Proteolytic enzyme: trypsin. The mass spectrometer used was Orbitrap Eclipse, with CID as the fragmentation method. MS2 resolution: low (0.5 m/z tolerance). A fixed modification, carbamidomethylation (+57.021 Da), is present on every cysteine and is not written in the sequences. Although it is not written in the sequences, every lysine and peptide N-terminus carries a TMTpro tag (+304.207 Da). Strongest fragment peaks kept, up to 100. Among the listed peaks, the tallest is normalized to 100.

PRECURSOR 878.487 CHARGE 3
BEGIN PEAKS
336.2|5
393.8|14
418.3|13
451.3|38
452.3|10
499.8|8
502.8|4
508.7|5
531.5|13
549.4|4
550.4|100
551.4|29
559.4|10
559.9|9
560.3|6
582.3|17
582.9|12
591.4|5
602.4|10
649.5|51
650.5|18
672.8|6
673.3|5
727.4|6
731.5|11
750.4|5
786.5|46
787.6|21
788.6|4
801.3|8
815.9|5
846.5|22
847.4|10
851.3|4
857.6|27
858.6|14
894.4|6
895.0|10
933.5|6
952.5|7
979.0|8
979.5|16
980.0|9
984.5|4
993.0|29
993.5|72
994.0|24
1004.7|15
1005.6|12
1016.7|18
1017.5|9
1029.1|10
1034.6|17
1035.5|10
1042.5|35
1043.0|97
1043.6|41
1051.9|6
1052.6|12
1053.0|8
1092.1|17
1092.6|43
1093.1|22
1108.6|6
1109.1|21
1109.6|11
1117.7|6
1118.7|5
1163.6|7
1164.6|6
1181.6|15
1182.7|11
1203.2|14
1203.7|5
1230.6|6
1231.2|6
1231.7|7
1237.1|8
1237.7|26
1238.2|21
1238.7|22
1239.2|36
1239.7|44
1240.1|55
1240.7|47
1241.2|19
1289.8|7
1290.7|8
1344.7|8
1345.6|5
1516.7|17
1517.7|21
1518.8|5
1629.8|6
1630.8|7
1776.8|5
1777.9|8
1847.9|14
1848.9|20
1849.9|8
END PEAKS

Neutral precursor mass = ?
It is 2632.439 Da, since (m/z − 1.00728) × 3 gives that value.

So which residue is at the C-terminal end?
Lysine, written K.

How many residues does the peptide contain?
Peptide length = 18 residues.

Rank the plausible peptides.
LLAEDSTFYGDLFAHVVK
Confidence: 99%

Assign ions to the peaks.
y1 (451.3); y2 (550.4); y3 (649.5); y4 (786.5); y4 2+ (393.8); y5 (857.6); y6 (1004.7); y6 2+ (502.8); y7 (1117.7); y7 2+ (559.4); y9 (1289.8); y13 2+ (895.0); y16 2+ (1051.9); y17 2+ (1108.6); b1 (418.3); b2 (531.5); b3 (602.4); b4 (731.5); b5 (846.5); b6 (933.5); b7 (1034.6); b8 (1181.6); b9 (1344.7); b9 2+ (672.8); b11 (1516.7); b12 (1629.8); b12 2+ (815.9); b13 (1776.8); b14 (1847.9); b15 2+ (993.5); b16 2+ (1043.0); b17 2+ (1092.1); b8-H2O (1163.6); y15 2+ or b7-H2O (1016.7); y1 isotope (452.3); y2 isotope (551.4); y3 isotope (650.5); y4 isotope (787.6); b5 isotope (847.4); y5 isotope (858.6); y6 isotope (1005.6); b7 isotope (1035.5); y7 isotope (1118.7); b8-H2O isotope (1164.6); b8 isotope (1182.7); b9 isotope (1345.6); b12 isotope (1630.8)

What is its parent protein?
Type II toxin-antitoxin system VapB family antitoxin (J4032_35685, A0ABY3WTW7), residues 48 to 65; the same sequence is also encoded elsewhere (other genes: 1).